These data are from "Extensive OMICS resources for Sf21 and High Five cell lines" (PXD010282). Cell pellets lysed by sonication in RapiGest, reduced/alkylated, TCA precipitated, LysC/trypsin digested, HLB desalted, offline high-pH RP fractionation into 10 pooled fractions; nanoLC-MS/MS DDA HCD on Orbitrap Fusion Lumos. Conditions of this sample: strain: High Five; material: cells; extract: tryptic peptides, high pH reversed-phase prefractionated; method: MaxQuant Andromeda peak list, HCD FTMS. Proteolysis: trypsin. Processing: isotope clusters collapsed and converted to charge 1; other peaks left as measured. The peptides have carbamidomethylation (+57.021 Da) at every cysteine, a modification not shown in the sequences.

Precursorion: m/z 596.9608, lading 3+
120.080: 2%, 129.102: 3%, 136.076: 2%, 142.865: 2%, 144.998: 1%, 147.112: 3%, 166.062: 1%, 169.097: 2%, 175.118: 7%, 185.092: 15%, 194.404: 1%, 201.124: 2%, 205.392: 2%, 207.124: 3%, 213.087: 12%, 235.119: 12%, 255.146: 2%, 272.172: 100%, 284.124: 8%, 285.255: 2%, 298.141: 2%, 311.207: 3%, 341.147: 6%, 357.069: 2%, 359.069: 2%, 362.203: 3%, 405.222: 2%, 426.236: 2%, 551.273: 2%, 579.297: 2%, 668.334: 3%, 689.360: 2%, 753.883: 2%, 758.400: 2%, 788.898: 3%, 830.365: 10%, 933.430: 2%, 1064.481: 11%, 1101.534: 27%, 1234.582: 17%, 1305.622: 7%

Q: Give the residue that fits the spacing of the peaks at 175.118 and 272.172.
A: The step is 97.054; proline (P) has residue mass 97.053 and matches it.

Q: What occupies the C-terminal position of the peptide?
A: R, that is, arginine.

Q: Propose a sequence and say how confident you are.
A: {"DPAGLPHPAGGGDLFDPR": "99%"}

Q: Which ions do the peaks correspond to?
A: [(120.080, "imm F"), (169.097, "internal-PA"), (175.118, "y1"), (185.092, "a2"), (207.124, "internal-PH-CO"), (213.087, "b2"), (235.119, "internal-PH"), (255.146, "y2-NH3"), (272.172, "y2"), (284.124, "b3"), (341.147, "b4"), (405.222, "internal-GLPH"), (668.334, "y13++"), (788.898, "y16++"), (1101.534, "y11")]

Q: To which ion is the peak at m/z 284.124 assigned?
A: Ion: b3. m/z: 284.124. Corresponds to the first 3 residues (DPA), charge 1+.

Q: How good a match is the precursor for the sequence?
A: Computed m/z 596.9603, giving +0.8 ppm error.